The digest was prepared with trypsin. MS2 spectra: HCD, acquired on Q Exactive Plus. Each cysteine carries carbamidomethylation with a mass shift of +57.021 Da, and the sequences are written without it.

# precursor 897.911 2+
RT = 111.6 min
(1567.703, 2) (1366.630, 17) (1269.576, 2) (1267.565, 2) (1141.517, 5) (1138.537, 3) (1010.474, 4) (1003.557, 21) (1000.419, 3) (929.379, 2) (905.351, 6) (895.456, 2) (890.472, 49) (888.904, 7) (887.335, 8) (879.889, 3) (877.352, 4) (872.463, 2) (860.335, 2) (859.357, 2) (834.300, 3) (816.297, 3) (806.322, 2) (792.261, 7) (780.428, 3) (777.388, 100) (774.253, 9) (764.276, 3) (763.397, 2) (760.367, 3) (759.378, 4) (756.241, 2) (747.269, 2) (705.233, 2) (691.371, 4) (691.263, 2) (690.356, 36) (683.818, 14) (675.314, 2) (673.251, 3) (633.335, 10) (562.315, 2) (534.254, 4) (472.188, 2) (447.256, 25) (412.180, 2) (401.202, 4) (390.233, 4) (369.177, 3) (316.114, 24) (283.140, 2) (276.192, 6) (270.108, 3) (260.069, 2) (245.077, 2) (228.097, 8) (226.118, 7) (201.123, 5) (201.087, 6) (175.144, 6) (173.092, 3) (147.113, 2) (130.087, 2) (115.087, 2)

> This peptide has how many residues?
It contains 16 residues.

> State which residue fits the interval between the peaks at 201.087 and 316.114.
The step is 115.027; aspartate (D) has residue mass 115.027 and matches it.

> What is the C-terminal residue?
It is lysine (K).

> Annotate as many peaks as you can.
m/z 147.113: y1+ +K
m/z 562.315: y5+
m/z 780.428: y7+ +AF
m/z 895.456: y8+ +D
m/z 1010.474: y9+ +D
m/z 1141.517: y10+ +M
m/z 1269.576: y11+ +Q
m/z 1366.630: y12+ +P
m/z 683.818: y12++
m/z 201.087: b2+ +AE
m/z 316.114: b3+ +D
m/z 130.087: y1-NH3+
m/z 691.371: y6-H2O+
m/z 763.397: y7-NH3+
m/z 173.092: a2+
m/z 888.904: precursor-H2O++
m/z 472.188: int PQMD

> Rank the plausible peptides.
  AEDIPQMDDAFSQTVK, 0.99